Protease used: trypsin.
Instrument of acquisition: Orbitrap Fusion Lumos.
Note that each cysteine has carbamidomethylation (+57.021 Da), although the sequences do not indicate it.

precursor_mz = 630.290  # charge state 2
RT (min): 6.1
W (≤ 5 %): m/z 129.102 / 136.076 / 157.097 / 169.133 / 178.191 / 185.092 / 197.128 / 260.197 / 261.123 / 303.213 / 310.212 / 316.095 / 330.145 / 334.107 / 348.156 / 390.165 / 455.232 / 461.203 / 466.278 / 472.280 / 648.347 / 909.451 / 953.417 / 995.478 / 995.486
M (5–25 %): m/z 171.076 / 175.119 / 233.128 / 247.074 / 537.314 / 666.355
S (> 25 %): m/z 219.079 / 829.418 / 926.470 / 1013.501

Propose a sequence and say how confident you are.
1. DMSPYEAYKR (near certain, 99%)

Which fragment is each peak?
926.470 -> y7, 1013.501 -> y8, 219.079 -> a2, 829.418 -> y6, 666.355 -> y5, 247.074 -> b2, 537.314 -> y4, 175.119 -> y1, 233.128 -> int PY-CO, 261.123 -> int PY, 334.107 -> b3, 466.278 -> y3, 995.486 -> y8-H2O, 136.076 -> immonium Y, 157.097 -> int SP-CO, 316.095 -> b3-H2O, 909.451 -> y7-NH3, 390.165 -> int PYE, 185.092 -> int SP, 303.213 -> y2, 648.347 -> y5-H2O, 330.145 -> int SPY-H2O, 348.156 -> int SPY, 461.203 -> int PYEA

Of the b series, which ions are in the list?
b2 and b3.

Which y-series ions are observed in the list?
y1, y2, y3, y4, y5, y6, y7 and y8.